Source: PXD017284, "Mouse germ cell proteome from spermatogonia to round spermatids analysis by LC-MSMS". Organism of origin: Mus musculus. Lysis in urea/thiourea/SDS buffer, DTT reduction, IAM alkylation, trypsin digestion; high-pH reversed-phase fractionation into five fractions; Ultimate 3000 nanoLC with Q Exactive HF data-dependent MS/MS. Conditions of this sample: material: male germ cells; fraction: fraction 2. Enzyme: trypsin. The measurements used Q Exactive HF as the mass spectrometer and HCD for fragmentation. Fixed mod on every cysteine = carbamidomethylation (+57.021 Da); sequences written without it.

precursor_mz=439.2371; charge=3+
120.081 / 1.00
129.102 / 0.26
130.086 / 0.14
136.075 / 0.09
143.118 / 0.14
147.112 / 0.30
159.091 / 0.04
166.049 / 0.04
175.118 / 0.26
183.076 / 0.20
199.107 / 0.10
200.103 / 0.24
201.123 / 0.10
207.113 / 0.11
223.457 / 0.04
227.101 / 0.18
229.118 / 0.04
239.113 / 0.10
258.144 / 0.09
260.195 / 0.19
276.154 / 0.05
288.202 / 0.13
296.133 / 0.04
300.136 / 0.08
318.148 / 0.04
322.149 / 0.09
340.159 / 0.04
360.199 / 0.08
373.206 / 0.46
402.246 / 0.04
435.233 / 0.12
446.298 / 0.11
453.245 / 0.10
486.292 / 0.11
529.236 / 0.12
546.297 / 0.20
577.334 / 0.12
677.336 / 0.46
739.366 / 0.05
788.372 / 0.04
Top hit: DQREPLMSVLK
Estimated confidence: 99%
Chemical formula: C56H98N16O18S; Calculated mass: 1314.6966 Da; Mass error: -5.4 ppm; From protein: Serine/threonine-protein kinase ATR (Atr, Q9JKK8); Protein positions: 2536-2546; Observed mass: 1314.689 Da; Order not shown by the fragments: D1-E4, P5-L6, S8-V9
Annotated peaks:
120.081 / 1.00 ?
129.102 / 0.26 y_1-H2O
130.086 / 0.14 y_1-NH3
136.075 / 0.09 ?
143.118 / 0.14 ?
147.112 / 0.30 y_1
159.091 / 0.04 ?
166.049 / 0.04 ?
175.118 / 0.26 ?
183.076 / 0.20 ?
199.107 / 0.10 ?
200.103 / 0.24 ?
201.123 / 0.10 ?
207.113 / 0.11 ?
223.457 / 0.04 ?
227.101 / 0.18 ?
229.118 / 0.04 ?
239.113 / 0.10 ?
258.144 / 0.09 ?
260.195 / 0.19 y_2
276.154 / 0.05 ?
288.202 / 0.13 ?
296.133 / 0.04 ?
300.136 / 0.08 ?
318.148 / 0.04 ?
322.149 / 0.09 ?
340.159 / 0.04 ?
360.199 / 0.08 ?
373.206 / 0.46 ?
402.246 / 0.04 ?
435.233 / 0.12 ?
446.298 / 0.11 y_4
453.245 / 0.10 ?
486.292 / 0.11 ?
529.236 / 0.12 b_4
546.297 / 0.20 ?
577.334 / 0.12 y_5
677.336 / 0.46 ?
739.366 / 0.05 b_6
788.372 / 0.04 ?